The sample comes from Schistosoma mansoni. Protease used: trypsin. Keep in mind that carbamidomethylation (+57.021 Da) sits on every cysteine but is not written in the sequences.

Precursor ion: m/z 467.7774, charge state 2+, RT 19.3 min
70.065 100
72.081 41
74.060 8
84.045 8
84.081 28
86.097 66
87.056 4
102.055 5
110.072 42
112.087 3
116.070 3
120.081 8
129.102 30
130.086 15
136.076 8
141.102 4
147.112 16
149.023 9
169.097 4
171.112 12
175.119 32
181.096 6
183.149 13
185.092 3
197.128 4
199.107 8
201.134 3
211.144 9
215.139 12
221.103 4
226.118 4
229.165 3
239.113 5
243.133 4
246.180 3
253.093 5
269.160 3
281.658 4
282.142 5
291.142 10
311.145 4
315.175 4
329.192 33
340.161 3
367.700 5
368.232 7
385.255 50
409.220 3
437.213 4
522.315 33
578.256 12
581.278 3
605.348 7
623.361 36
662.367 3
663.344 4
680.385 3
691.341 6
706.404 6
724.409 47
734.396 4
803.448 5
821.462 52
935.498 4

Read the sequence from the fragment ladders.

At charge 2+, a precursor m/z of 467.7774 gives a neutral mass of 933.540 Da.

y series from the C-terminal end, starting value H2O + H+ (19.018):
y1 175.119: +156.101 = R
y3 385.255: +210.136 = a gap consistent with L/I + P
y4 522.315: +137.060 = H
y5 623.361: +101.046 = T
y6 724.409: +101.048 = T
y7 821.462: +97.053 = P
From the last y ion to the whole peptide (MH+): 113.09 = L/I

That gives LPTTH(210.136 Da)R; these steps do not settle the rest. Any L could be I.

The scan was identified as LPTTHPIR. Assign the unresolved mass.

PI accounts for the 210.136 gap (calc. 210.137).
The whole peptide comes to 933.540 Da, against 933.540 measured.

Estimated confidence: 0.99
Matched peaks:
mz,ion
175.12,y1
385.26,y3
522.32,y4
623.36,y5
724.41,y6
821.46,y7
211.14,b2
368.23,y3-NH3
605.35,y5-H2O
706.40,y6-H2O
803.45,y7-H2O
315.18,b6-H2O++
183.15,a2
171.11,int PT-CO
181.10,int PT-H2O
199.11,int PT
221.10,int TH-H2O
239.11,int TH
340.16,int TTH
437.21,int PTTH
70.07,P immonium
74.06,T immonium
86.10,L/I immonium
110.07,H immonium
112.09,R-NH3 immonium